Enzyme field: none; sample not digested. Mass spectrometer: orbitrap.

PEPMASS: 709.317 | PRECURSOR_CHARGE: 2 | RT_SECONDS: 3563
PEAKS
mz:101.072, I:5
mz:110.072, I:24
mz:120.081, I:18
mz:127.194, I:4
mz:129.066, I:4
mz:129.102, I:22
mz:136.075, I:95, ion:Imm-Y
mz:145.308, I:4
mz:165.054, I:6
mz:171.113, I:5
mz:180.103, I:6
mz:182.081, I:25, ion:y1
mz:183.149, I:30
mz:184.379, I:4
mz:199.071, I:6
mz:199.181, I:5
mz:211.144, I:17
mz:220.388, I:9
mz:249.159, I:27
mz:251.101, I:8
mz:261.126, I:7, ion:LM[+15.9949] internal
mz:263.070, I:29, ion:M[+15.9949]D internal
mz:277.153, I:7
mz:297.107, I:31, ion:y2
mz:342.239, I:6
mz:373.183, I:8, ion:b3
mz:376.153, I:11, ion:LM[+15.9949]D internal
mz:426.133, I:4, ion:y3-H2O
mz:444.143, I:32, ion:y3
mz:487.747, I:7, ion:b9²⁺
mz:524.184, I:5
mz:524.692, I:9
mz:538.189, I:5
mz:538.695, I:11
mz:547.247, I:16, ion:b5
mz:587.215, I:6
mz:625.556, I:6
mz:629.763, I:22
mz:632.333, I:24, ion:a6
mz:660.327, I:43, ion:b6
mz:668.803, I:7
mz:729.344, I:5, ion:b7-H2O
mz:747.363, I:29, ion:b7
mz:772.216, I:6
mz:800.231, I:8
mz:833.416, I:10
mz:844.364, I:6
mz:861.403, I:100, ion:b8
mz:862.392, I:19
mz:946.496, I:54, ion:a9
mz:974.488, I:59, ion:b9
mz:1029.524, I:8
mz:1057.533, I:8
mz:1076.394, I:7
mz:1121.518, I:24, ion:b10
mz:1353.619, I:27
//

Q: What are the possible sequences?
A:
- RTDSSISNLM[+15.9949]DY (prob. 0.99)

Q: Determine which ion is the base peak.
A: m/z 861.403 is b8: the first 8 residues (RTDSSISN), charge 1+.

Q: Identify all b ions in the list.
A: b3, b5, b6, b7, b8, b9 and b10.

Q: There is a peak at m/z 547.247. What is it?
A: Assignment for m/z 547.247: b5, i.e. the first 5 residues (RTDSS), charge 1+.

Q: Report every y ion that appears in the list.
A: y1, y2 and y3.